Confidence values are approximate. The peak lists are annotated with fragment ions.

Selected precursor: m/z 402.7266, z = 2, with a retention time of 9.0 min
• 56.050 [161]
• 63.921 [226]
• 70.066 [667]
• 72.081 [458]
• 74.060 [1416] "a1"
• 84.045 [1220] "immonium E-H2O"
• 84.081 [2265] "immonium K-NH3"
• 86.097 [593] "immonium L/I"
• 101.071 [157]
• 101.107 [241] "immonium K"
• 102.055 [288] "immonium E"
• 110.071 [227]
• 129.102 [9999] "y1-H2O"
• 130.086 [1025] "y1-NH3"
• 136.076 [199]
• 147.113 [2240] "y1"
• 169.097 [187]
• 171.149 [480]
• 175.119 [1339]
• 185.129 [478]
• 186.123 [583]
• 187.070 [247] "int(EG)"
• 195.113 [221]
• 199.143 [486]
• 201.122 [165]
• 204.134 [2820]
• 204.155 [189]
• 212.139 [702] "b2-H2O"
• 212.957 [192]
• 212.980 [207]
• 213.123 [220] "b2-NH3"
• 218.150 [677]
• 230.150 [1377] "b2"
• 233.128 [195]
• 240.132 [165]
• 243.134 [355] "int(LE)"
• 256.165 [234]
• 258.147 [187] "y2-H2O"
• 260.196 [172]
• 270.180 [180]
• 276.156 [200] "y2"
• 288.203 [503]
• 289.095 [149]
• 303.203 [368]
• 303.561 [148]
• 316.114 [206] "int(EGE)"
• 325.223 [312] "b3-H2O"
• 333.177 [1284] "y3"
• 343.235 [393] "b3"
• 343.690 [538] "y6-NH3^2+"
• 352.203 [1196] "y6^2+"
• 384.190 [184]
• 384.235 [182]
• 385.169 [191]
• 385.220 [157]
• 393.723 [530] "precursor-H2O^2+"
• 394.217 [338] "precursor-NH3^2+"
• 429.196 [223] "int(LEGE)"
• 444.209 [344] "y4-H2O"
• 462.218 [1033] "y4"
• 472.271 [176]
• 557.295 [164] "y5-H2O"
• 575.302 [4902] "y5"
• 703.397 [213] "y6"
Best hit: TKLEGEK
Posterior probability: 0.99
Close rivals: nothing close
PTMs: none; Chemical formula: C34H61N9O13; Mass error: -0.3 ppm; Backbone bonds with an ion: 6 of 6; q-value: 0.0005; Precursor neutral mass: 803.439 Da; Residues whose order the peaks leave open: none

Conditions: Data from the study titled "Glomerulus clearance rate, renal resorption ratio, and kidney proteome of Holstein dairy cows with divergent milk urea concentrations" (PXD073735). Derived from Bos taurus. Experimental condition: strain: German Holstein; material: kidney cortex and medulla; medium: total mixed ration, 15% crude protein. Digested with trypsin. The mass spectrometer used for acquisition was Q Exactive HF.